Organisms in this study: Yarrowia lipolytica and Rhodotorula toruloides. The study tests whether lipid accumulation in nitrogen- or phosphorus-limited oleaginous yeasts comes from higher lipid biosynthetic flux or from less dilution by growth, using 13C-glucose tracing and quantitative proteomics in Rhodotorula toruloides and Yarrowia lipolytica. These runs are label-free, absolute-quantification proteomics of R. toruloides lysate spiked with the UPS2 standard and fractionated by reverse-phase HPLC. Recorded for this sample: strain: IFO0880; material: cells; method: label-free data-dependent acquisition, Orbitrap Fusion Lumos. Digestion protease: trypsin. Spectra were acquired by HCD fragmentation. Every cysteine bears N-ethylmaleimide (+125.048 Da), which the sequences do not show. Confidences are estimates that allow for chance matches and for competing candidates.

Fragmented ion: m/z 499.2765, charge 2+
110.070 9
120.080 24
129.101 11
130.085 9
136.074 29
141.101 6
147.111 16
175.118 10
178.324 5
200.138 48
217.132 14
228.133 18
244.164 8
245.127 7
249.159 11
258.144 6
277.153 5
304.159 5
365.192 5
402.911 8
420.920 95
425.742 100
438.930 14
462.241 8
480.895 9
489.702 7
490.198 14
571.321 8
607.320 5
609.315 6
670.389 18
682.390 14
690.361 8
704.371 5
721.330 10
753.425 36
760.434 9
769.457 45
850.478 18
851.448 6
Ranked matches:
* FPAGHVIEK (high)
Modifications: none
Molecular formula: C47H72N12O12
Cleavages seen: 5 of 8
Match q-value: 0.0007
Marked peaks:
m/z 110.070: imm. H
m/z 120.080: imm. F
m/z 129.101: y1-H2O
m/z 130.085: y1-NH3
m/z 147.111: y1
m/z 217.132: a2
m/z 245.127: b2
m/z 258.144: y2-H2O
m/z 365.192: internal AGHV
m/z 425.742: y8^2+
m/z 609.315: b6
m/z 682.390: y6
m/z 753.425: y7
m/z 850.478: y8
m/z 851.448: b8